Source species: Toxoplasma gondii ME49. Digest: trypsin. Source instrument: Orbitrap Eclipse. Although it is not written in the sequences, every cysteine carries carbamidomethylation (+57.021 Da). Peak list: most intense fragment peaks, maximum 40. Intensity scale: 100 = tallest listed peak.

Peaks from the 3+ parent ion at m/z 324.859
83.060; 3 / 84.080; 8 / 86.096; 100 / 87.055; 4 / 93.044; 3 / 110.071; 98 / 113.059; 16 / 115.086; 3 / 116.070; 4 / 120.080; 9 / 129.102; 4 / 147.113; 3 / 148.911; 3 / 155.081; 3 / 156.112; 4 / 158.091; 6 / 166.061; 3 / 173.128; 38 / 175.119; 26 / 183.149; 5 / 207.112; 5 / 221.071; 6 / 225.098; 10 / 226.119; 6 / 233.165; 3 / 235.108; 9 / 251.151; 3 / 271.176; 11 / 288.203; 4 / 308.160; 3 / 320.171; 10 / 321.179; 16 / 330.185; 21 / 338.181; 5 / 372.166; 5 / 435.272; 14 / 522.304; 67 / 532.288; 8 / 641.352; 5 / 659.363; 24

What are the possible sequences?
ISLHSFLR [0.99]

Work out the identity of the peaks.
86.096 [Imm-L/I] | 110.071 [Imm-H] | 522.304 [y4] | 173.128 [a2] | 175.119 [y1] | 659.363 [y5] | 330.185 [y5^2] | 321.179 [y5-H2O^2] | 435.272 [y3] | 271.176 [y2-NH3] | 320.171 [internal-SLH-H2O] | 225.098 [internal-HS] | 120.080 [Imm-F] | 235.108 [internal-SF] | 158.091 [y1-NH3] | 207.112 [internal-SF-CO] | 338.181 [internal-SLH] | 372.166 [internal-HSF] | 641.352 [y5-H2O] | 288.203 [y2] | 251.151 [internal-LH]